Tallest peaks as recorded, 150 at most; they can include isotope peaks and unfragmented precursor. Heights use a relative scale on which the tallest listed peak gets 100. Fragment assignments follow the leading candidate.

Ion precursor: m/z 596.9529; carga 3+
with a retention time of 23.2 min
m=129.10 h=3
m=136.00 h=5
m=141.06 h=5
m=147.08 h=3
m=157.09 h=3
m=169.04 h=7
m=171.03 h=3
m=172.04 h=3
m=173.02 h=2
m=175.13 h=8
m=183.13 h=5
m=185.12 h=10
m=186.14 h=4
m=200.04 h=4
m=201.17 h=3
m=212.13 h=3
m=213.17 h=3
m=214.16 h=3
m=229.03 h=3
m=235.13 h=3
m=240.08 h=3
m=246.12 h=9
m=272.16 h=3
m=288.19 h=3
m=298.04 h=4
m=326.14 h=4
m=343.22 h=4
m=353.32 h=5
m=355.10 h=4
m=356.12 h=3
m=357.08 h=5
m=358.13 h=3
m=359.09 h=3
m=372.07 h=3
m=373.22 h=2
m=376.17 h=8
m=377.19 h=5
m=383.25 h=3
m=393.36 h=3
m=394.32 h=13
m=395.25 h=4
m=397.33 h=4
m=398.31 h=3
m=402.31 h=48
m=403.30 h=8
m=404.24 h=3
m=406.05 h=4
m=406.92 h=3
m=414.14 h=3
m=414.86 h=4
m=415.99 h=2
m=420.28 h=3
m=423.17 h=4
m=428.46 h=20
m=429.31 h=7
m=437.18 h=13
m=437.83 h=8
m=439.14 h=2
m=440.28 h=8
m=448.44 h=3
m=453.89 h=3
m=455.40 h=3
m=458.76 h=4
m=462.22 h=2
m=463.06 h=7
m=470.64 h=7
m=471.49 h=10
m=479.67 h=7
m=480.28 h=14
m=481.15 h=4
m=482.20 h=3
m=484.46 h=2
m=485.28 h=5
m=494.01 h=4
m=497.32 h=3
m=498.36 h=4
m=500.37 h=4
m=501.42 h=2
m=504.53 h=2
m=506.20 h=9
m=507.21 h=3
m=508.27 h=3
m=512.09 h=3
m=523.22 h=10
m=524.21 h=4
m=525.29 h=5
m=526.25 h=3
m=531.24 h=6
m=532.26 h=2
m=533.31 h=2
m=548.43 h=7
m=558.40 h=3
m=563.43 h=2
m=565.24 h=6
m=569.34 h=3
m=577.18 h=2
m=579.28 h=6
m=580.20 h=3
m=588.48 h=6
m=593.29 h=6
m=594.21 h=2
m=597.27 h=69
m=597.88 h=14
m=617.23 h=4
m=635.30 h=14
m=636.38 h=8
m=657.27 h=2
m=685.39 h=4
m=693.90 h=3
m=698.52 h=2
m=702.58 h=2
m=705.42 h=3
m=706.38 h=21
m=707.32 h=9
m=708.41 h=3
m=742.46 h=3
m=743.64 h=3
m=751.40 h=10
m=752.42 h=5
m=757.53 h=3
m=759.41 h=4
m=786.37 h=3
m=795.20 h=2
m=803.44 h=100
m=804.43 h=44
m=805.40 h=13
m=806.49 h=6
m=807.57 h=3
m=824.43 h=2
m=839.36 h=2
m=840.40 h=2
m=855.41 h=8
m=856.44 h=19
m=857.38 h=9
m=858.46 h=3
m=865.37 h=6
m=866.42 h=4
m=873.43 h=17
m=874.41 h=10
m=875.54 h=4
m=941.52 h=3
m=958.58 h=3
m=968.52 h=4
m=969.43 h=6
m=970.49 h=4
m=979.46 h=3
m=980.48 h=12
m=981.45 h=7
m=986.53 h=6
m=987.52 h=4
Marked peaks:
ion	m/z
y1 +R	175.13
y4 +MEA	506.20
y5 +E	635.30
y6 +A	706.38
y7 +P	803.44
y7^2+	402.31
b3 +QQH	394.32
b8	759.41
b9 +N	873.43
b9^2+	437.18
b10 +I	986.53
b3-H2O	376.17
b9-H2O	855.41
b9-NH3	856.44
b9-H2O^2+	428.46
y2 or b4^2+	246.12
b3 13C	395.25
y4 13C	507.21
y6 13C	707.32
y7 13C	804.43
b9-NH3 13C	857.38
b9 13C	874.41
b10 13C	987.52
Shortlist:
1) QQHPGPGGNIPAEMEAR [99%]
Formula: C74H117N25O25S | Theoretical neutral mass: 1787.8373 Da | Cleavages seen: 8 of 16 | Source protein: AHNAK nucleoprotein 2 (Ahnak2, A0A7N9VR94) | Protein positions: 3058-3074 | Organism: Mus musculus | Residues the ladder does not order: Q1-H3, P4-G8, M14-A16

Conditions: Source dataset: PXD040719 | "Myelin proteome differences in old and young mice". The biological source of the sample is Mus musculus. Conditions of this sample: strain: C57BL/6J; material: sciatic nerve myelin fraction (pooled nerves); extract: myelin isolated by sucrose gradient ultracentrifugation. Cleaved with trypsin. For these measurements the instrument was Orbitrap Fusion Lumos and fragmentation was done by HCD. The fragment scans are low resolution (about ±0.5 m/z).